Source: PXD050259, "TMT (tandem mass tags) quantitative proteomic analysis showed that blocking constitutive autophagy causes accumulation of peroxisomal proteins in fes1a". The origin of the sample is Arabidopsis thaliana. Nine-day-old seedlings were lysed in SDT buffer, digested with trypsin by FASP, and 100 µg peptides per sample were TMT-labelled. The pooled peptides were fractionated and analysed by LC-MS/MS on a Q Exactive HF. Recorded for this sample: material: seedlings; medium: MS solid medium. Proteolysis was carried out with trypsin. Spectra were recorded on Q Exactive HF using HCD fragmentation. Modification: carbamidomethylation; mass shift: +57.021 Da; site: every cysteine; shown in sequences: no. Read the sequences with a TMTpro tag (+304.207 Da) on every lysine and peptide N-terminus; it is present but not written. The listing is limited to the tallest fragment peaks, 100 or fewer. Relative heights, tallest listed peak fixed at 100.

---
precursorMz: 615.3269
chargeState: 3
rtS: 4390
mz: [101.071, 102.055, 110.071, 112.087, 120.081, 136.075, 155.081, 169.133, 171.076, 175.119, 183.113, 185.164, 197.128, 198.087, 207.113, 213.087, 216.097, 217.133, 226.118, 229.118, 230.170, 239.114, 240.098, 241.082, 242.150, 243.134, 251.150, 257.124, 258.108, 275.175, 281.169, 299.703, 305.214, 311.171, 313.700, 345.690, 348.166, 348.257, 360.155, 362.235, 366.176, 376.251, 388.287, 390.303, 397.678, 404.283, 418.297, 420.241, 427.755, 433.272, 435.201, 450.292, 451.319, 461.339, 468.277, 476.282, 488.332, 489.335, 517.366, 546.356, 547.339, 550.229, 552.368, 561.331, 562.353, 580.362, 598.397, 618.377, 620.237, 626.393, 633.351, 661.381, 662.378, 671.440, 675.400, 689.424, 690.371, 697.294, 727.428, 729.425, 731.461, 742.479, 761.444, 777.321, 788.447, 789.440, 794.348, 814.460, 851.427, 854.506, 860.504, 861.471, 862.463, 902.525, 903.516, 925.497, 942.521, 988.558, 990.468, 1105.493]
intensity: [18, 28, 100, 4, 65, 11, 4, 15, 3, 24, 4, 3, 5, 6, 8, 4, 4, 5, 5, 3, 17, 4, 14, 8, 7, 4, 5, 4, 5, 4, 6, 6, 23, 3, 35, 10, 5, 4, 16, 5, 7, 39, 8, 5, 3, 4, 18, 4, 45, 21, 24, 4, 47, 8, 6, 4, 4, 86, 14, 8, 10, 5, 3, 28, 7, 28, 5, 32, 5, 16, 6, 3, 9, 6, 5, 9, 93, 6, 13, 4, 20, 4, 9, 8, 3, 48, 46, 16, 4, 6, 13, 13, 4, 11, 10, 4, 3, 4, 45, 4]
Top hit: AIHLDPVPFDMER
ID confidence: 0.99
Other candidates: -
PTMs: only the fixed ones; Formula: C77[13C]7H131N19[15N]2O23S; Calculated monoisotopic mass: 1842.9623 Da; Precursor error: -1.9 ppm; Intensity explained: 48%; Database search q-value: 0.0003; Observed mass: 1842.959 Da
Marked peaks: 110.071 immonium H | 489.335 b2+ | 120.081 immonium F | 794.348 y6+ | 427.755 b5++ | 990.468 y8+ | 376.251 b1+ | 313.700 b3++ | 102.055 immonium E | 175.119 y1+ | 435.201 y3+ | 305.214 cleaved tag | 360.155 int PFD | 626.393 b3+ | 169.133 int PV-CO | 777.321 y6-NH3+ | 461.339 a2+ | 366.176 int HLD | 697.294 y5+ | 854.506 b5+ | 550.229 y4+ | 598.397 a3+ | 620.237 int PFDME | 197.128 int PV | 251.150 int IH | 213.087 int DP | 348.257 a1+ | 1105.493 y9+ | 112.087 immonium R-NH3 | 476.282 b6++ | 229.118 int LD | 397.678 y6++